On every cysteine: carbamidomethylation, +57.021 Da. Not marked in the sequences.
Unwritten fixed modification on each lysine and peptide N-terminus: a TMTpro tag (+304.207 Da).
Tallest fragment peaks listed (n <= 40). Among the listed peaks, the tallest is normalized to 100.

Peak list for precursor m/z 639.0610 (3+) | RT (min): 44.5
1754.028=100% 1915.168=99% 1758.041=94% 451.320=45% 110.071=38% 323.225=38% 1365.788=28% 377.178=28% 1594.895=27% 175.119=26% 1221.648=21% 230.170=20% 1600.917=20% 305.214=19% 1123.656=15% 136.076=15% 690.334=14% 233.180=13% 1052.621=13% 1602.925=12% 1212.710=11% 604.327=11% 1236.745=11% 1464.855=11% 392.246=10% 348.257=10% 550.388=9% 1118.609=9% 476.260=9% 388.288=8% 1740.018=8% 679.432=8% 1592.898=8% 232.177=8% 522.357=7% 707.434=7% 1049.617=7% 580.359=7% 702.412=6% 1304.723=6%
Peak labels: prec (1915.168) | y1 (451.320) | b7 (1365.788) | whole tag (305.214) | b5 (1123.656) | b4 (1052.621) | b6 (1236.745) | b8 (1464.855) | y2 (550.388) | y3 (679.432) | y7 (1049.617)
Possible identities:
1. KEGEALEVK, very strong
Calculated mass: 1914.1608 Da
Precursor mass error: +0.2 ppm
Cleavages seen: 6 of 8
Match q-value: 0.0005
From protein: Mitochondrial import receptor subunit TOM70 (Tomm70, Q75Q39)
Position in protein: 287-295
Protein's organism: Rattus norvegicus
Cleavage: one end was not made by the enzyme
Order not fixed by the main ion series: K1-E2, G3-E4

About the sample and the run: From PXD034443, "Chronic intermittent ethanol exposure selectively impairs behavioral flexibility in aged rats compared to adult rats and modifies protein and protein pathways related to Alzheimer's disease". The sample derives from Rattus norvegicus. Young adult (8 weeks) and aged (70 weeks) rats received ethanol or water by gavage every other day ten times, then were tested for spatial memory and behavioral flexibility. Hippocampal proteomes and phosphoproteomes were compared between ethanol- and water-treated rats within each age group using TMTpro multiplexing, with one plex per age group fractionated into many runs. Cleavage enzyme: trypsin. Instrument = Q Exactive HF.